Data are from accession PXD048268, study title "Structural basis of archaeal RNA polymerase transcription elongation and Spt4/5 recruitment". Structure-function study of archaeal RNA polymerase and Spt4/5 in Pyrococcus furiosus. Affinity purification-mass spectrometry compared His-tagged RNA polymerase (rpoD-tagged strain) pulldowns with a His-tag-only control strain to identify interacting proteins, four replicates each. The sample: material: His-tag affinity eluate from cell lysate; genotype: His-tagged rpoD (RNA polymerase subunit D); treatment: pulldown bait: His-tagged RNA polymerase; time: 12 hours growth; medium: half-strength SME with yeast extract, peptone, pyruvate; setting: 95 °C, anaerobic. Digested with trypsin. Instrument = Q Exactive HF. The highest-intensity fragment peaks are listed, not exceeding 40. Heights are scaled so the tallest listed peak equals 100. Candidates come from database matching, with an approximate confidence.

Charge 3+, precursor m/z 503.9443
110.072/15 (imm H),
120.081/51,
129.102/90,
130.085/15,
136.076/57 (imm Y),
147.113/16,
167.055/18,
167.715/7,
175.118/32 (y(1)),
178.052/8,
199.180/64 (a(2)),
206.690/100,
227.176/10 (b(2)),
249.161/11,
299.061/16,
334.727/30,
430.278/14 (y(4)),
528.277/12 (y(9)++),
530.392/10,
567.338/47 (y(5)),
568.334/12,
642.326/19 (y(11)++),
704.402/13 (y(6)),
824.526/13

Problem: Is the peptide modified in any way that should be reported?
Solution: The answer is no.

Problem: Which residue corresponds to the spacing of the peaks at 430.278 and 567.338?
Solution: Difference 137.060, in line with histidine (H) (residue mass 137.059).

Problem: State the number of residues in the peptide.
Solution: 13 residues in total.

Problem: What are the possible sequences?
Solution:
#1 IILDSTYHHAALR [0.99]

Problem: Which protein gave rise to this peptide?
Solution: Ribosomal RNA small subunit methyltransferase Nep1 (nep1, Q8U1E6), residues 41 to 53.

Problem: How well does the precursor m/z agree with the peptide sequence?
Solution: The computed m/z is 503.9439; the error is therefore +0.7 ppm.

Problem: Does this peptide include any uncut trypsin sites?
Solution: None were missed.

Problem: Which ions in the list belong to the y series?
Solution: y1, y4, y5, y6, y9 and y11.